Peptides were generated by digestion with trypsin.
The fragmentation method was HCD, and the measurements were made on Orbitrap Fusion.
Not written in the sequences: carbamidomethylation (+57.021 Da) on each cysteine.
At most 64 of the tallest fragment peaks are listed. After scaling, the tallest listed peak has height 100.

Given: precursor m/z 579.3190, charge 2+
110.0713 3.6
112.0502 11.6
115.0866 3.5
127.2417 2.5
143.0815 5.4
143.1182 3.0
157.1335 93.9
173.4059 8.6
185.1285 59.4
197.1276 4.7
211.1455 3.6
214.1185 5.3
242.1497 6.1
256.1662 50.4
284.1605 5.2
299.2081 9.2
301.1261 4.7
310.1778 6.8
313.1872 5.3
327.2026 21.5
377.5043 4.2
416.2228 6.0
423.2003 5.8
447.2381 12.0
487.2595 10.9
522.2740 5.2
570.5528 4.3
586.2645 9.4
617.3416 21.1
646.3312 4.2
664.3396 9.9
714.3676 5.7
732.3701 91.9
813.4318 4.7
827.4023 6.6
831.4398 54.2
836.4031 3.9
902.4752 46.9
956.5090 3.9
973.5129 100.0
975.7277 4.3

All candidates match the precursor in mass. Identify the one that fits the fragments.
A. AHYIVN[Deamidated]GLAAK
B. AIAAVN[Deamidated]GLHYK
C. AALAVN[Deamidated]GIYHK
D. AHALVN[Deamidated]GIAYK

B - AIAAVN[Deamidated]GLHYK. Per candidate, the matched b and y ions number 0 for A, 12 for B, 9 for C and 2 for D.

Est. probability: 99%
Fragment matches: H immonium (110.0713), internal AA-CO (115.0866), internal AA (143.0815), a2 (157.1335), b2 (185.1285), internal AAV (242.1497), b3 (256.1662), a4 (299.2081), y2 (310.1778), b4 (327.2026), y7++ (416.2228), internal N[Deamidated]GLH (423.2003), y3 (447.2381), y9++ (487.2595), y5 (617.3416), y6 (732.3701), y7 (831.4398), y8 (902.4752), y9 (973.5129)